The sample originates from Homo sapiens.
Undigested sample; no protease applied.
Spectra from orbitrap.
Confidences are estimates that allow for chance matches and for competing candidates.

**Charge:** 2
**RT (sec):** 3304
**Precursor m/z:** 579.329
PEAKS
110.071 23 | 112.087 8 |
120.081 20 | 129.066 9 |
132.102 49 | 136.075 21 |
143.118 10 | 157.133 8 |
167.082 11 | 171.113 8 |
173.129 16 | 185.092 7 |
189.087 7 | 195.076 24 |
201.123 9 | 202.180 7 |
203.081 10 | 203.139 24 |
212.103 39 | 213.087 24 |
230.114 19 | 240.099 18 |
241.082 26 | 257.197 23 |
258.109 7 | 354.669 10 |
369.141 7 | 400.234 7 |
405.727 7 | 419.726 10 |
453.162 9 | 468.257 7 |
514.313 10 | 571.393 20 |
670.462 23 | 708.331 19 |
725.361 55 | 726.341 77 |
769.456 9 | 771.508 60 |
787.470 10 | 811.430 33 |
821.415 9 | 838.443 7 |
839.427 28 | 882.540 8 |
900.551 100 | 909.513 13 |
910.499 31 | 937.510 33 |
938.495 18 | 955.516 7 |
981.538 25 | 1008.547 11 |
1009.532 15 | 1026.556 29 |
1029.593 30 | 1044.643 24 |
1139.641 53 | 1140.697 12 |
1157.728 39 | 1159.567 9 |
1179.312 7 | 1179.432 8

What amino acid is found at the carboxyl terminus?
L/I (leucine or isoleucine).

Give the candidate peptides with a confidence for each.
QEETVRIVAL (confident, 99%)

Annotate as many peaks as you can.
900.551 y8
726.341 b6-17
771.508 y7
725.361 b6-18
132.102 y1
937.510 b8-18
1029.593 y9
1026.556 b9
839.427 b7-17
241.082 b2-17
203.139 y2
670.462 y6
571.393 y5
230.114 a2
240.099 b2-18
938.495 b8-17
173.129 internal TV-28
1009.532 b9-17
1008.547 b9-18
419.726 b7-18^2
143.118 internal VA-28
201.123 internal TV
882.540 y8-18
112.087 imm. R-17
171.113 internal VA
258.109 b2
838.443 b7-18
369.141 b3-18
955.516 b8

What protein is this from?
Thyroid receptor-interacting protein 6 (TRIP6, Q15654), residues 412 to 421; it is shared, with other genes numbering 1.